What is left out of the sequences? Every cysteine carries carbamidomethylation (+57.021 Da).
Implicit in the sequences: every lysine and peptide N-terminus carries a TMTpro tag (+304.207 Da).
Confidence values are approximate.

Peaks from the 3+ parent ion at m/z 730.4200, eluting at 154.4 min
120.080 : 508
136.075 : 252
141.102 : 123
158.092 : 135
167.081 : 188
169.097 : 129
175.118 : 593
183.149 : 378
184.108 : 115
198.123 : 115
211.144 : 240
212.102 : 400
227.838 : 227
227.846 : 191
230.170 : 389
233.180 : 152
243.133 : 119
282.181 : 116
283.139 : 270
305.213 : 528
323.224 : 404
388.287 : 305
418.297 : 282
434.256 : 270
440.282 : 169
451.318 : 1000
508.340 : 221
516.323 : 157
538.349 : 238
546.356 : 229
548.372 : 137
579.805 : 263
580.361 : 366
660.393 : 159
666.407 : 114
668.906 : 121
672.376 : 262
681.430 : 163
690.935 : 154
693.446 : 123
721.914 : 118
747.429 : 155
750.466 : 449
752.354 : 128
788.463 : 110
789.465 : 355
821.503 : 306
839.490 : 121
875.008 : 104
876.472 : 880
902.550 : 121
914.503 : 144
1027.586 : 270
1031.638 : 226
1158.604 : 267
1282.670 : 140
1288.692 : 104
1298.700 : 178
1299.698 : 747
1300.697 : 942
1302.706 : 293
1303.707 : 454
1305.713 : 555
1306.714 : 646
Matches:
  LQNSEPNAPLAGLEK [99%]
Mods: only the fixed ones
Molecular formula: C84[13C]14H163N21[15N]4O30
Monoisotopic mass: 2188.2349 Da
Mass error: +1.5 ppm
Matched intensity: 31%
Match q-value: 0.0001
Protein's organism: Homo sapiens
Residues the ladder does not order: P6-A8, P9-L10
Peak identities: 451.318 y1 | 876.472 b5 | 305.213 tag ion | 750.466 y4 | 580.361 y2 | 821.503 y5 | 418.297 b1 | 283.139 int PNA | 1158.604 b8 | 546.356 b2 | 1031.638 y7 | 660.393 b3 | 516.323 y7(2+) | 747.429 b4 | 693.446 y3 | 721.914 y11(2+) | 282.181 int APL

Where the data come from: Sample species: Homo sapiens. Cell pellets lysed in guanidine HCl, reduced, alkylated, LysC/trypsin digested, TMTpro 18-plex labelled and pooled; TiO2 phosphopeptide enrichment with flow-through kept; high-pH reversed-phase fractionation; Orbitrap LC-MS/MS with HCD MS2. Experimental condition: method: TMTpro 18-plex, Orbitrap HCD MS2. The protein sample was treated with trypsin for digestion. Fragmentation | HCD.